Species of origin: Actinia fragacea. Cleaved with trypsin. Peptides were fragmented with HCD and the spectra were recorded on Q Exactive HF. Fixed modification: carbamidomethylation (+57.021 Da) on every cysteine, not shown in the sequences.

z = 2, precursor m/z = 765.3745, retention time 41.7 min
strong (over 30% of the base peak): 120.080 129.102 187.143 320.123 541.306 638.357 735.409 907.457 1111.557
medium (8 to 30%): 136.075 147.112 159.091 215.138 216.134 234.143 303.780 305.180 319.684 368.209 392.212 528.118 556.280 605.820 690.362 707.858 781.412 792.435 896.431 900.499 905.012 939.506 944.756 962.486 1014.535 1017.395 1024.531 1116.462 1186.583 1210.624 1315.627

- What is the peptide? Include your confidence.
  DGFVSKDEFLSASK, near certain

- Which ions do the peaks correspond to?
  120.080 is immonium F, 129.102 is y1-H2O, 147.112 is y1, 216.134 is y2-H2O, 234.143 is y2, 305.180 is y3, 320.123 is b3, 392.212 is y4, 556.280 is y10 2+, 605.820 is y11 2+, 707.858 is y13 2+, 781.412 is y7, 896.431 is y8, 1024.531 is y9, 1111.557 is y10, 1210.624 is y11

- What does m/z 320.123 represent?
  The peak at m/z 320.123 is b3: the first 3 residues (DGF), charge 1+.

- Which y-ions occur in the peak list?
  y1, y2, y3, y4, y7, y8, y9, y10, y11 and y13.

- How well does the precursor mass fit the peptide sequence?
  Referenced to the computed m/z of 765.3777, the error is -4.2 ppm.

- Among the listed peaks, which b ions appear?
  b3.